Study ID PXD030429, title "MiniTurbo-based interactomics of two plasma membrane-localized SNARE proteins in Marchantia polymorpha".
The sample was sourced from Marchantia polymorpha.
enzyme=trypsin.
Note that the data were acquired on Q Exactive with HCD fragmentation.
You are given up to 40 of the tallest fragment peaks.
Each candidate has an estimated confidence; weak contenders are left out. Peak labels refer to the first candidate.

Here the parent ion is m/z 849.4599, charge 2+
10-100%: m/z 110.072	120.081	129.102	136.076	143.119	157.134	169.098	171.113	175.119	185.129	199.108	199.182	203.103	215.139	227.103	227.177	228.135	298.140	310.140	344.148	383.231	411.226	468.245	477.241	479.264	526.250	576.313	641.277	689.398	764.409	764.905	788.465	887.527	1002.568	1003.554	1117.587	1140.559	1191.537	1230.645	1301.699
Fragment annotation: y1 +R at 175.119 | y5 at 477.241 | y6 +V at 576.313 | y7 +L at 689.398 | y8 +V at 788.465 | y9 +V at 887.527 | y10 +D at 1002.568 | y11 +D at 1117.587 | y13 +AI at 1301.699 | y15(2+) +PE at 764.409 | b2 +VA at 171.113 | b5 +PEA at 468.245 | a2 at 143.119 | internal APE at 298.140 | internal IDD at 344.148 | internal PEAI at 411.226 | internal PEAID at 526.250 | internal PEAIDD at 641.277 | y15(2+) 13C at 764.905
Top candidate: VAPEAIDDVVLVGGSTR 99%
Mods: none | Formula: C73H124N20O26 | Monoisotopic mass: 1696.8996 Da | Bonds covered: 11 of 16 | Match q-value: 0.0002 | Precursor neutral mass: 1696.905 Da